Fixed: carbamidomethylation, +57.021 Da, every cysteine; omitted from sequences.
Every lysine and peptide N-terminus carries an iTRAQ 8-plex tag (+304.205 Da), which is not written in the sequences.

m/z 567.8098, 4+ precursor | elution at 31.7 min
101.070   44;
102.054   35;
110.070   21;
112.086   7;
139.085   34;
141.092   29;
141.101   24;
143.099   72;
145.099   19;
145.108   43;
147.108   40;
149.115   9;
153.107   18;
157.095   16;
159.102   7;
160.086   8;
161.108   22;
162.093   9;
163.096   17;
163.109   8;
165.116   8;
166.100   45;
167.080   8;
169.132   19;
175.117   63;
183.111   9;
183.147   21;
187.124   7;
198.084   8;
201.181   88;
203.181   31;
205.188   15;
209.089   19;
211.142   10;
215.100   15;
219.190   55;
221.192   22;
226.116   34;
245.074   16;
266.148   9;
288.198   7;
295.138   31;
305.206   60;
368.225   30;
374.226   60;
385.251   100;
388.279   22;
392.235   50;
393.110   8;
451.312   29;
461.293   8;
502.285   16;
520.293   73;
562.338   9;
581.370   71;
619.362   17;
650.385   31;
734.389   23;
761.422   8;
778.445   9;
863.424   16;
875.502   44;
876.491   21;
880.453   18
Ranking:
* SQVDEKPQS[Phospho]PVPLR | 0.99
PTMs: phosphorylation on S9
Theoretical neutral mass: 2267.2136 Da
Matched intensity: 37%
Bonds covered: 9 of 13
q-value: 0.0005
Organism: Drosophila melanogaster
Residues whose order the peaks leave open: K6-S9, P10-V11
Peak labels: {"y3": 385.251, "b2": 520.293, "y5": 581.370, "y1": 175.117, "b1": 392.235, "y8-H3PO4": 875.502, "imm. Q": 101.070, "imm. E": 102.054, "y6-H3PO4": 650.385, "y3-NH3": 368.225, "b4": 734.389, "b3": 619.362, "b5": 863.424, "b2-H2O": 502.285, "y7-H3PO4": 778.445, "int PQS[Phospho]": 393.110, "y2": 288.198, "imm. R-NH3": 112.086}

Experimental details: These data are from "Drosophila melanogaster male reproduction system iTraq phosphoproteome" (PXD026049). The sample was sourced from Drosophila melanogaster. The sample: material: male reproductive system (testis, accessory gland, ejaculatory duct, ejaculatory bulb); extract: TiO2 phosphopeptide enrichment; mixed conditions: Wolbachia wMel-infected and uninfected males, 3 replicates each. Enzymatic digestion was performed using trypsin. The mass spectrometer used was Q Exactive HF, with HCD as the fragmentation method.